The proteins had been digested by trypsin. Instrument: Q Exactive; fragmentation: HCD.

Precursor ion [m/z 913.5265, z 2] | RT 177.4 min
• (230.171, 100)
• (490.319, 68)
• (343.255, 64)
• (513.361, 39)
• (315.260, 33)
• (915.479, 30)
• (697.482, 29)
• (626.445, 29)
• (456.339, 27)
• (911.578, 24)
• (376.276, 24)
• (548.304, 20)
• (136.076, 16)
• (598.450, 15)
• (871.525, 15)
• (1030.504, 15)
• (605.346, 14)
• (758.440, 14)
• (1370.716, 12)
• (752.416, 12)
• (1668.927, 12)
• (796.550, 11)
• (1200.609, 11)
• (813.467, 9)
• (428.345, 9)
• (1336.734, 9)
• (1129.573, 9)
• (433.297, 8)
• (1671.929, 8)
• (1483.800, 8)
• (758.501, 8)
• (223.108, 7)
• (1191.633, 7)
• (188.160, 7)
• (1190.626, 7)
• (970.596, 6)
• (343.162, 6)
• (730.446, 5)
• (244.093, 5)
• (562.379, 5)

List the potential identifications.
[+229.1629]-LIGLAVDYFDGGK[+229.1629]
Reliability: 0.99

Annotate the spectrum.
136.076: imm. Y
230.171: tag ion
315.260: a1
343.255: b1
376.276: y1
428.345: a2
433.297: y2
456.339: b2
490.319: y3
513.361: b3
598.450: a4
605.346: y4
626.445: b4
697.482: b5
752.416: y5
796.550: b6
911.578: b7
915.479: y6
1030.504: y7
1129.573: y8
1200.609: y9
1336.734: b10
1370.716: y11
1483.800: y12

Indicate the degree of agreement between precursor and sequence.
Calculation gives m/z 913.5268, hence an error of -0.4 ppm.

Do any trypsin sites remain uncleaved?
None present.

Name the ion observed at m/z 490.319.
The peak at m/z 490.319 is the ion y3, which here means the last 3 residues (GGK), charge 1+.